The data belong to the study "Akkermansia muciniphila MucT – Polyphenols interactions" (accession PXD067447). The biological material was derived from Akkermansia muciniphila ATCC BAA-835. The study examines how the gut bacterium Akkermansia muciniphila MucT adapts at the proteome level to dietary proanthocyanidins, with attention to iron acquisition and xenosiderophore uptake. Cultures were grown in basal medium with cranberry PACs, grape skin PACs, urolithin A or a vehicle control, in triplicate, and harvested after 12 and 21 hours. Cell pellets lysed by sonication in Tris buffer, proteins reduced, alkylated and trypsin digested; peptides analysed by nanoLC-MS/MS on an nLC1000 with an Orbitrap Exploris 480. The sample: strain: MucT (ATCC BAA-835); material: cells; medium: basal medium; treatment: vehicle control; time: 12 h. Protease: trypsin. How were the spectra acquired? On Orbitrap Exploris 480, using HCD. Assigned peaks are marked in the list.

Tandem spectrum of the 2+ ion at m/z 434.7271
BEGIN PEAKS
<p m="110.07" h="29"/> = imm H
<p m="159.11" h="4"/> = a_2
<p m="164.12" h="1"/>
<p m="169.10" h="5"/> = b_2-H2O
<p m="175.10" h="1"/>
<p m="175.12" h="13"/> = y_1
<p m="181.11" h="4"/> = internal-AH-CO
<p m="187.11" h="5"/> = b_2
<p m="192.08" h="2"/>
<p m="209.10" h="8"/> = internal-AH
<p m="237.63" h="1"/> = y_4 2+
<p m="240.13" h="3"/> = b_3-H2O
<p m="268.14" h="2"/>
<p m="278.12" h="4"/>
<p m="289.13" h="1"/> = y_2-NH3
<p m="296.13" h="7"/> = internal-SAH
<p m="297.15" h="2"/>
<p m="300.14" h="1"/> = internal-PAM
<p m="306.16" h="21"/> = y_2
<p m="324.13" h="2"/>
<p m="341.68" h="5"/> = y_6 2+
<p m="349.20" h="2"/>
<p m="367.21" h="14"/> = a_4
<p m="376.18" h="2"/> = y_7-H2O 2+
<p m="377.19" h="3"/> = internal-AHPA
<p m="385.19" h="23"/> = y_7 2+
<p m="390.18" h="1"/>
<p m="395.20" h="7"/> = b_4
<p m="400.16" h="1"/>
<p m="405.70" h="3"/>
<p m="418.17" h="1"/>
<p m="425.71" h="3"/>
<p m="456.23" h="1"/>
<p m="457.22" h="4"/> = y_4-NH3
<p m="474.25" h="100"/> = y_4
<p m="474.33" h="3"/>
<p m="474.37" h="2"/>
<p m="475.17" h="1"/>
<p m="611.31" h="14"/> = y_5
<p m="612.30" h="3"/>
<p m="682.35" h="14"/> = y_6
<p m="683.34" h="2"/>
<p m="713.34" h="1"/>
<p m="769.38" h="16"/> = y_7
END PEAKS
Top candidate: VSAHPAMR (confidence 0.99)
Modifications: none | Elemental formula: C36H61N13O10S | Calculated monoisotopic mass: 867.4385 Da | Cleavages seen: 6 of 7 | Protein's organism: Akkermansia muciniphila | Measured neutral mass: 867.440 Da